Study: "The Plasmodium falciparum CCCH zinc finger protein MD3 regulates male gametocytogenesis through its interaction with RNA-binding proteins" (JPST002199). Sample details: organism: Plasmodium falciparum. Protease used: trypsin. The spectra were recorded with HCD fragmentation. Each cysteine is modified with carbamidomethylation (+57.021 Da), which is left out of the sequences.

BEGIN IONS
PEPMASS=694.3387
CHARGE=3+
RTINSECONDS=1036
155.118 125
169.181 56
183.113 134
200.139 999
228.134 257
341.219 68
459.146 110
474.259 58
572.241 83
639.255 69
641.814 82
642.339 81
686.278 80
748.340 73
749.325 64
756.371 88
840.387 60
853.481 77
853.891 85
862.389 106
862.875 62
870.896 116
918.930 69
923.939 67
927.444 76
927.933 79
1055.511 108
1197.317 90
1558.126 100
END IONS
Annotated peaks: {"200.14": "a2", "228.13": "b2", "341.22": "b3", "459.15": "internal NDND", "474.26": "y4", "756.37": "y13^2+", "862.39": "y15-17^2+", "870.90": "y15^2+", "918.93": "y16-17^2+", "927.44": "y16^2+", "1055.51": "y9"}
Match: NIINDNDVQSDHKNNNVK
Confidence in the match: good
Mods: none; Calculated mass: 2079.9934 Da; Precursor error: +0.4 ppm